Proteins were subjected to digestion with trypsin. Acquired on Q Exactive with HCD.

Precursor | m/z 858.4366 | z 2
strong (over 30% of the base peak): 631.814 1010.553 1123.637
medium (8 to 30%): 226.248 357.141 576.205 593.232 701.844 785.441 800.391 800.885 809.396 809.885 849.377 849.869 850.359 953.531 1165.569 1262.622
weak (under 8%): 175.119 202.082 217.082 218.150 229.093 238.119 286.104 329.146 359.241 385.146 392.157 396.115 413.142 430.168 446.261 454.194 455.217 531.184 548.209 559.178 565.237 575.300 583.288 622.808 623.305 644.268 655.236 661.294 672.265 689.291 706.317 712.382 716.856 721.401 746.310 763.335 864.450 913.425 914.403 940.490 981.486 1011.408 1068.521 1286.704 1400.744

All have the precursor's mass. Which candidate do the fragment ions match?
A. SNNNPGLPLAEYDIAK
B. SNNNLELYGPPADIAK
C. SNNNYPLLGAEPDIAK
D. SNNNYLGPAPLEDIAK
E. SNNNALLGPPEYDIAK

Candidate D, SNNNYLGPAPLEDIAK. b and y ions that find a matching peak: 7 for A, 6 for B, 8 for C, 14 for D and 6 for E.

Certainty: secure, 99%
Interpreted peaks: y10+ (1010.553), y11+ (1123.637), y9+ (953.531), y7+ (785.441), b5+ (593.232), b5-NH3+ (576.205), b4+ (430.168), b6-NH3+ (689.291), y12+ (1286.704), b6+ (706.317), b2+ (202.082), b7-NH3+ (746.310), b4-NH3+ (413.142), a5+ (565.237), NNY internal (392.157), PAPLED internal (623.305), y2+ (218.150), y4+ (446.261), b7+ (763.335), PLED internal (455.217), y13+ (1400.744), b9-H2O+ (913.425), y5+ (575.300), b9-NH3+ (914.403)